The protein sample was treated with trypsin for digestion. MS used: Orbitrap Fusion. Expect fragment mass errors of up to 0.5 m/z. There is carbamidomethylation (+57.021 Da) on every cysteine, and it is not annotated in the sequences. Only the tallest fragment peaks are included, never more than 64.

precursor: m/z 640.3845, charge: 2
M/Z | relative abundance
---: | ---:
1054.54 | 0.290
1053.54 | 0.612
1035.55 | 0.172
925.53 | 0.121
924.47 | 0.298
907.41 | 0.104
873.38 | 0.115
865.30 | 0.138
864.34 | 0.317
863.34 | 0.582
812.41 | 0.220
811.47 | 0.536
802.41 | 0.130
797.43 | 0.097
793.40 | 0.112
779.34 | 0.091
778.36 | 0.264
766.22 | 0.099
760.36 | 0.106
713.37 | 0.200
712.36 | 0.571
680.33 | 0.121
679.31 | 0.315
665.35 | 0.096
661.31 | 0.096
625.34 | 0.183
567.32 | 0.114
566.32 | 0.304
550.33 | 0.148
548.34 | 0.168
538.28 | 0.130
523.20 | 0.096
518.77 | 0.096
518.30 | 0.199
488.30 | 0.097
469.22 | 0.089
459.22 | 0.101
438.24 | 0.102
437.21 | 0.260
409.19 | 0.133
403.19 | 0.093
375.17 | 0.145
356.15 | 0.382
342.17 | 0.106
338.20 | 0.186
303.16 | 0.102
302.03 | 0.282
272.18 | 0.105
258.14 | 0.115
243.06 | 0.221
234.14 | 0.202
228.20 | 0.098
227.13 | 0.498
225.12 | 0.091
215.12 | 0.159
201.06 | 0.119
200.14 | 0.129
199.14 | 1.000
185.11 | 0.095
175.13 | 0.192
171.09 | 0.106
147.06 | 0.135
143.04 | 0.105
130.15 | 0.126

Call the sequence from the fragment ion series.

The neutral mass of the precursor (m/z 640.3845, 2+) is 1278.754 Da.

y-ion series, C-terminus onward, starting at 19.018 (water plus a proton):
y1 147.06: +128.04 = K/Q
y3 375.17: +228.11 = possibly D + L/I, or E + V, or M + P, or N + N (order not shown)
y4 488.30: +113.13 = L/I
y5 625.34: +137.04 = H
y6 712.36: +87.02 = S
y7 811.47: +99.11 = V
y8 924.47: +113.00 = L/I
y9 1053.54: +129.07 = E
Interval from the last y ion to the full peptide (MH+): 226.22 = possibly E + P, or L/I + L/I (order not shown)

The b series is read from the N-terminus and starts from a proton (1.007):
b2 227.13: +226.12 = possibly E + P, or L/I + L/I (order not shown)
b3 356.15: +129.02 = E
b4 469.22: +113.07 = L/I

From these steps alone: [226.12 Da]ELVSHL[228.11 Da](K/Q). Read L as L or I.

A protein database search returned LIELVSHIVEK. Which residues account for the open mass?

226.12: LI, 226.168 by calculation
228.11: VE, 228.111 by calculation
The whole peptide comes to 1278.755 Da, against 1278.754 measured.

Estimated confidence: 0.99
Assigned peaks:
- y1, 147.06
- a2, 199.14
- b2, 227.13
- y2-H2O, 258.14
- b3-H2O, 338.20
- b3, 356.15
- y3, 375.17
- b4, 469.22
- y4, 488.30
- b5-H2O, 550.33
- y5, 625.34
- y6, 712.36
- y6 isotope, 713.37
- y7-H2O, 793.40
- y7, 811.47
- y7 isotope, 812.41
- y8, 924.47
- y8 isotope, 925.53
- y9-H2O, 1035.55
- y9, 1053.54
- y9 isotope, 1054.54